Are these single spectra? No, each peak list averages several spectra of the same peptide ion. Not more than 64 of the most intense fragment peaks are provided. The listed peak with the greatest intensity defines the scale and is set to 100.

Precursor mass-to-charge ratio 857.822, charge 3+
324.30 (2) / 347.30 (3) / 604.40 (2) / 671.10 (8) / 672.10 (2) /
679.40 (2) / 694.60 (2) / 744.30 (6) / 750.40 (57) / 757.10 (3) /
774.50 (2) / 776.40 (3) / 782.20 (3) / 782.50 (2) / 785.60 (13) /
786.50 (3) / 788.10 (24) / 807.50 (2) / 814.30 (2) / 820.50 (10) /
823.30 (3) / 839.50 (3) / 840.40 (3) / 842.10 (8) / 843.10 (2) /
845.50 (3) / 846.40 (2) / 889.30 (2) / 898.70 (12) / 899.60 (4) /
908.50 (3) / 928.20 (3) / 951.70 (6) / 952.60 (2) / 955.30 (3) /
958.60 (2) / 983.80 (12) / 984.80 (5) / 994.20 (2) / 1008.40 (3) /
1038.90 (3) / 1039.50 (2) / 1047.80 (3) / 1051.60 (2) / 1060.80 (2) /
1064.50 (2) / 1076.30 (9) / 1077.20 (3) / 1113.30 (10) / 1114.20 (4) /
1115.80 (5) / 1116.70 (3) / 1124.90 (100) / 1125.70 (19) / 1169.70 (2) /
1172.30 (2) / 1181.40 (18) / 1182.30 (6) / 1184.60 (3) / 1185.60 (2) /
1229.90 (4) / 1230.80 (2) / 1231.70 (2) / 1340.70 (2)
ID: IPLPGQGILLGGDRPELAGIAADLSK (prob. 99%)
Formula: C115H195N31O35 | Explained intensity: 72% | Bonds covered: 19 of 25 | Protein: Carbamoyl phosphate synthase arginine-specific large chain, mitochondrial (arg4, O94313) | Location: 1016-1041 | Organism: Schizosaccharomyces pombe | Order not fixed by the main ion series: G12-D13, P15-E16, A21-D23, L24-K26
What each peak is: y3 +LSK 347.30 | y6 +AAD 604.40 | y8 +GI 774.50 | y9 +A 845.50 | y10 +L 958.60 | y12 +PE 1184.60 | y13 +R 1340.70 | y13 2+ 671.10 | y15 2+ +GD 757.10 | y16 2+ +G 785.60 | y17 2+ +L 842.10 | y18 2+ +L 898.70 | y19 2+ +I 955.30 | y20 2+ +G 983.80 | y21 2+ +Q 1047.80 | y22 2+ +G 1076.30 | y23 2+ +P 1124.90 | y23 3+ 750.40 | y24 2+ +L 1181.40 | y24 3+ 788.10 | y25 2+ +P 1229.90 | y25 3+ 820.50 | b3 +IPL 324.30 | b13 1231.70 | b16 2+ +RPE 807.50 | b19 2+ +LAG 928.20 | b23 2+ 1113.30 | y12 iso1 1185.60

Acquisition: Species sampled: Schizosaccharomyces pombe. Spectra were acquired by CID fragmentation. Fragments were measured at unit resolution, so match them within 0.5 m/z.